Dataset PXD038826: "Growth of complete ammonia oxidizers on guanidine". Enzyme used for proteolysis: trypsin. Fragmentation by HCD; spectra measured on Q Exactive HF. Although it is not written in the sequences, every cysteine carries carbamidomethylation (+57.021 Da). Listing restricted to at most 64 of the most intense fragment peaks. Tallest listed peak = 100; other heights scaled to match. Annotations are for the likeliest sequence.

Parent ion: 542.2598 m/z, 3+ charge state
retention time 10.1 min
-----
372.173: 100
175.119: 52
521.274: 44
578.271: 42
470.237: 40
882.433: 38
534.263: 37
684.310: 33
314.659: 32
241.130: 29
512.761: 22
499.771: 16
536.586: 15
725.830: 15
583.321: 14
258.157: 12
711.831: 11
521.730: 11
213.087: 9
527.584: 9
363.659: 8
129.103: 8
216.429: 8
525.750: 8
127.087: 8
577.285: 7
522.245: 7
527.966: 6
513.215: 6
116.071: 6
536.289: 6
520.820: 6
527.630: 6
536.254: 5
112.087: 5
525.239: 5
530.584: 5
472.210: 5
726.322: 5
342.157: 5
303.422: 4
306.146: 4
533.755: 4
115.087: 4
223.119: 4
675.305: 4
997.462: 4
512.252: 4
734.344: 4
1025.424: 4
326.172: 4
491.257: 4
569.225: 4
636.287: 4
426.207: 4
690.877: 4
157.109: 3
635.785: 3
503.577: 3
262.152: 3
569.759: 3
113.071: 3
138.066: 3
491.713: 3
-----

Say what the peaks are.
* 175.119 = y1 +R
* 472.210 = y3 +CH
* 314.659 = y4²⁺ +R
* 372.173 = y5²⁺ +D
* 521.730 = y8²⁺ +PSD
* 578.271 = y9²⁺ +I
* 635.785 = y10²⁺ +D
* 684.310 = y11²⁺ +P
* 258.157 = b2 +TR
* 470.237 = b4 +PD
* 583.321 = b5 +I
* 882.433 = b8 +PSD
* 997.462 = b9 +D
* 577.285 = b10²⁺ +R
* 725.830 = b12²⁺ +CH
* 157.109 = y1-H2O
* 306.146 = y4-NH3²⁺
* 363.659 = y5-NH3²⁺
* 1025.424 = y8-NH3
* 513.215 = y8-NH3²⁺
* 569.759 = y9-NH3²⁺
* 675.305 = y11-H2O²⁺
* 241.130 = b2-NH3
* 536.254 = prec-H2O³⁺
* 536.586 = prec-NH3³⁺
* 213.087 = PD internal
* 326.172 = PDI internal
* 569.225 = DRCH internal
* 112.087 = immonium R-NH3
* 636.287 = y10²⁺ 13C

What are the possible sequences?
{"TRPDIPSDDRCHR": "very strong"}

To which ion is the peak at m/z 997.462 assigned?
m/z 997.462 is identified as b9, representing the first 9 residues (TRPDIPSDD), charge 1+.

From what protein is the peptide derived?
OmpA-like domain-containing protein (NITINOP_1832, A0A0S4KR14), residues 1873 to 1885.

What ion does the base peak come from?
m/z 372.173 represents y5²⁺, namely the last 5 residues (DRCHR), charge 2+.